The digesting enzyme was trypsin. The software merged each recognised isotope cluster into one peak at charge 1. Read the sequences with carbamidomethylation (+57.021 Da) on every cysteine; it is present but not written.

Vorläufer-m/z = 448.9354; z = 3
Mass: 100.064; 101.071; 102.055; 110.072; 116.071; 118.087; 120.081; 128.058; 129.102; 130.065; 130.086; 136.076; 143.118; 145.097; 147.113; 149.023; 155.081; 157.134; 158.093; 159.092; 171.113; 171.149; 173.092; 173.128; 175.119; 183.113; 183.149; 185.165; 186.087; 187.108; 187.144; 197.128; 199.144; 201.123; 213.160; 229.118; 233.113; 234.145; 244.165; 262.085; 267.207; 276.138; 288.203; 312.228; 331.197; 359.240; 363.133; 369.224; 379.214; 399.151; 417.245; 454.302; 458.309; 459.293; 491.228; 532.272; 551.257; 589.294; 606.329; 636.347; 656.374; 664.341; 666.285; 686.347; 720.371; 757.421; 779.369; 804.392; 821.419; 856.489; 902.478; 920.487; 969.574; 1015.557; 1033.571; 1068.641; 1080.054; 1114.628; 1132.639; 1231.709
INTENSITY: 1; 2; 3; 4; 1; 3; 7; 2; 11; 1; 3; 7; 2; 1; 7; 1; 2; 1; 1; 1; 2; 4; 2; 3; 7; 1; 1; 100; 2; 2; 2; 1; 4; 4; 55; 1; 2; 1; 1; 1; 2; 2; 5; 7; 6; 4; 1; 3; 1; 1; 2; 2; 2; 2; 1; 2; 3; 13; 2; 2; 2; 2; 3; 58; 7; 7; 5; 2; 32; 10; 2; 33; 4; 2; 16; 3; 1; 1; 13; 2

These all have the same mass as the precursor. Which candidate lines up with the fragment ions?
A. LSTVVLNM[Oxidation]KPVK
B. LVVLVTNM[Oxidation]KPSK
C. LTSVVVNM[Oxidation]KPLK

B
Compare the matched b and y ions: 3 for A, 13 for B and 2 for C.

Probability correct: 99%
Ion assignments: [(147.113, "y1"), (234.145, "y2"), (331.197, "y3"), (459.293, "y4"), (606.329, "y5"), (720.371, "y6"), (821.419, "y7"), (920.487, "y8"), (1033.571, "y9"), (1132.639, "y10"), (1231.709, "y11"), (213.160, "b2"), (312.228, "b3"), (129.102, "y1-H2O"), (130.086, "y1-NH3"), (656.374, "y6-CH4SO"), (757.421, "y7-CH4SO"), (804.392, "y7-NH3"), (856.489, "y8-CH4SO"), (902.478, "y8-H2O"), (969.574, "y9-CH4SO"), (1015.557, "y9-H2O"), (1068.641, "y10-CH4SO"), (1114.628, "y10-H2O"), (185.165, "a2"), (171.149, "internal VV-CO"), (173.128, "internal VT-CO"), (183.113, "internal VT-H2O"), (199.144, "internal VV"), (201.123, "internal VT"), (262.085, "internal NM[Oxidation]"), (276.138, "internal M[Oxidation]K"), (363.133, "internal TNM[Oxidation]"), (491.228, "internal TNM[Oxidation]K")]